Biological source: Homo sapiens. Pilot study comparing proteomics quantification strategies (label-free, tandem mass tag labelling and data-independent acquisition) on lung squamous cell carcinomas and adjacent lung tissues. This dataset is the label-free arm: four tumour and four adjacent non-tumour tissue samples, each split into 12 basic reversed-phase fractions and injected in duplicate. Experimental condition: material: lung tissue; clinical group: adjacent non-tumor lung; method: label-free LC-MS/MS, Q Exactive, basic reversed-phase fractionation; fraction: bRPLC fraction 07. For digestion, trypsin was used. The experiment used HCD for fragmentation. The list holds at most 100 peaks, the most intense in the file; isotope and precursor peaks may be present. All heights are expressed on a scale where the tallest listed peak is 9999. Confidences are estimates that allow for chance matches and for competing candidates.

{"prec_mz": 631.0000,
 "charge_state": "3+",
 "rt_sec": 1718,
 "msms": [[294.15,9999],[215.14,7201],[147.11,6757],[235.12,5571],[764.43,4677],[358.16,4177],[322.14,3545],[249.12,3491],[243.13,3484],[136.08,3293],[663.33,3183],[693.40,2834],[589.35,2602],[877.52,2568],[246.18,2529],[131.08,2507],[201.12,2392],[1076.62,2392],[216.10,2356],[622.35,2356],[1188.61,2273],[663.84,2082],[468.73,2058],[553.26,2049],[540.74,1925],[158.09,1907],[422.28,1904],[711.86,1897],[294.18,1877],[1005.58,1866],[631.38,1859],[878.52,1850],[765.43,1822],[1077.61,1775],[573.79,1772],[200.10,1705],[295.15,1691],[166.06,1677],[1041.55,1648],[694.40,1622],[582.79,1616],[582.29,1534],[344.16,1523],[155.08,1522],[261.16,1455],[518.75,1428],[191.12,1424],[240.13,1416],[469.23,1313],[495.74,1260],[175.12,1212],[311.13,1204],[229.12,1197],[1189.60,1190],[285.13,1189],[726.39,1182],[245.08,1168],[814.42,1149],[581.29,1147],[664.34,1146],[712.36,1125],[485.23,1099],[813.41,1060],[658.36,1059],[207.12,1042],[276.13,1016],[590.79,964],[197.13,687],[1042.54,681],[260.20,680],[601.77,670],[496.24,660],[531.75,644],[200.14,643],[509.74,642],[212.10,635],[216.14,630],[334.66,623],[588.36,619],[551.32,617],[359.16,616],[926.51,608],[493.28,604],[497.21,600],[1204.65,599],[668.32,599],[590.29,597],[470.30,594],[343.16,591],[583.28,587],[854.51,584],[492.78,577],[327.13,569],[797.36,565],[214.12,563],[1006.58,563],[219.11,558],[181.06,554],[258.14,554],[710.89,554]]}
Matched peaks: y1+ (147.11), y2+ (294.18), y3+ (422.28), y4+ (551.32), y5+ (622.35), y6+ (693.40), y7+ (764.43), y8+ (877.52), y9+ (1005.58), y10+ (1076.62), y13++ (710.89), b2+ (243.13), b3+ (358.16), y12-H2O++ (658.36), b6-H2O+ (668.32), b7-H2O+ (797.36), a2+ (215.14), internal AAA (214.12), internal AAAE (343.16), a2+ iso1 (216.14), b3+ iso1 (359.16), y6+ iso1 (694.40), y7+ iso1 (765.43), y8+ iso1 (878.52), y9+ iso1 (1006.58)
Putative peptide: IEDLSQEAQLAAAEKFK [0.40]; IEDLSQQ[Deamidated]AQLAAAEKFK [0.25]; IEDLSQ[Deamidated]QAQLAAAEKFK [0.20]
Precursor neutral mass: 1889.978 Da